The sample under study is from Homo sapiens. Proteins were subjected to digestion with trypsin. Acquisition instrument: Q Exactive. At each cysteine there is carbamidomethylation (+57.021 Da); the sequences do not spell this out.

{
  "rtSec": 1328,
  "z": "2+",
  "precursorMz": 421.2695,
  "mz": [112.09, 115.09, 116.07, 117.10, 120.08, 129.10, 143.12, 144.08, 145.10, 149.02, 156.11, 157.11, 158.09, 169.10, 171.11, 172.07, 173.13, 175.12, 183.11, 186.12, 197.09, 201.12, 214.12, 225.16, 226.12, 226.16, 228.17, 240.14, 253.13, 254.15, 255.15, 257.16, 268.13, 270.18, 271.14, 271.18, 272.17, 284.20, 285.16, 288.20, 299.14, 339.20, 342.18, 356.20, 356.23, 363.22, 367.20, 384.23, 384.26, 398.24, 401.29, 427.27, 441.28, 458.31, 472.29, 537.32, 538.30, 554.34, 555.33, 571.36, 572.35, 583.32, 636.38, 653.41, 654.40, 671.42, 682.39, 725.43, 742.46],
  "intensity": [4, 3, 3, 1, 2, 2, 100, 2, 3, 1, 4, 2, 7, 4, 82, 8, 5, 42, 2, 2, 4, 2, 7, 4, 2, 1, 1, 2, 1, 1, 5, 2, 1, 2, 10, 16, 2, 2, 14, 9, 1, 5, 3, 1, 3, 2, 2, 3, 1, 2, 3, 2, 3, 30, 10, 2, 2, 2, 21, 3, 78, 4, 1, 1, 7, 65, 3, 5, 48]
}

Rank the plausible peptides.
VAVNGLLR, probability 99%

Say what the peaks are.
143.12 = a2 | 171.11 = b2 | 572.35 = y5 | 671.42 = y6 | 742.46 = y7 | 175.12 = y1 | 458.31 = y4 | 555.33 = y5-NH3 | 271.18 = y2-NH3 | 285.16 = internal AVN | 271.14 = internal VNG | 288.20 = y2 | 172.07 = internal NG | 158.09 = y1-NH3 | 214.12 = internal VN | 654.40 = y6-NH3 | 725.43 = y7-NH3 | 112.09 = immonium R-NH3 | 441.28 = y4-NH3 | 356.23 = a4 | 401.29 = y3 | 384.23 = b4 | 342.18 = internal AVNG | 367.20 = b4-NH3 | 157.11 = y1-H2O | 398.24 = internal NGLL | 270.18 = b3 | 284.20 = internal GLL | 144.08 = internal NG-CO | 363.22 = y7-NH3^2 | 186.12 = internal VN-CO | 384.26 = y3-NH3

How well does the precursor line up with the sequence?
The computed m/z is 421.2663; the error is therefore +7.5 ppm.

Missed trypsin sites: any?
Missed cleavages: none.

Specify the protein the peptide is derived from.
Cartilage intermediate layer protein 2 (CILP2, Q8IUL8), residues 1021 to 1028.

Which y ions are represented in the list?
y1, y2, y3, y4, y5, y6 and y7.